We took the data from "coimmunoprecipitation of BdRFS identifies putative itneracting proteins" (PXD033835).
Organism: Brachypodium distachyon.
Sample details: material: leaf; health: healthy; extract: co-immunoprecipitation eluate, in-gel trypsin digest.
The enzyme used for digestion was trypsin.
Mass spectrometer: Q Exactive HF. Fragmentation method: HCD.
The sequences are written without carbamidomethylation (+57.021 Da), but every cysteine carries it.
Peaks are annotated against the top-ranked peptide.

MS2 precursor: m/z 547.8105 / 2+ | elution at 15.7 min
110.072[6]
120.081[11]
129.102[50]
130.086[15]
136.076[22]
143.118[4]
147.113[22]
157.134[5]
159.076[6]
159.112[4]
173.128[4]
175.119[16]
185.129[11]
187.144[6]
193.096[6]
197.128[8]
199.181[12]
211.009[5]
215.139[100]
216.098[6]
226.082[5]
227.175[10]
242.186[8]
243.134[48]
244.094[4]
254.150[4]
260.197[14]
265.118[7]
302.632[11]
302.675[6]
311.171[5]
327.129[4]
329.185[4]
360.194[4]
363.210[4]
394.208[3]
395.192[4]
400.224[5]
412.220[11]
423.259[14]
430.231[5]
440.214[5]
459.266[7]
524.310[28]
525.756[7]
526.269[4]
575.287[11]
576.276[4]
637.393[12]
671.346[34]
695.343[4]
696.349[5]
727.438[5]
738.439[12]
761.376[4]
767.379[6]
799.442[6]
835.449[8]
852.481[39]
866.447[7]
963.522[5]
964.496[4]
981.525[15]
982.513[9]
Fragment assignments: y1 +K = 147.113, y2 +I = 260.197, y3 +Y = 423.259, y4 +T = 524.310, y5 +I = 637.393, y6 +T = 738.439, y7 +N = 852.481, y8 +E = 981.525, b2 +LE = 243.134, y1-H2O = 129.102, y1-NH3 = 130.086, y2-H2O = 242.186, y7-NH3 = 835.449, y8-H2O = 963.522, y8-NH3 = 964.496, b4-H2O = 440.214, a2 = 215.139, a3 = 329.185, internal NT = 216.098, internal EN-H2O = 226.082, internal EN = 244.094, internal TY = 265.118, internal NTIT = 430.231, Imm-Y = 136.076
Candidates:
1) LENTITYIK, probability 0.99
Modified residues: none
Calculated mass: 1093.6019 Da
Mass error: +4.1 ppm
Share of listed intensity explained: 61%
Protein: V-type proton ATPase subunit D (LOC100824871, I1J2G8)
Protein positions: 191-199
Taxon: Brachypodium distachyon
Measured neutral mass: 1093.606 Da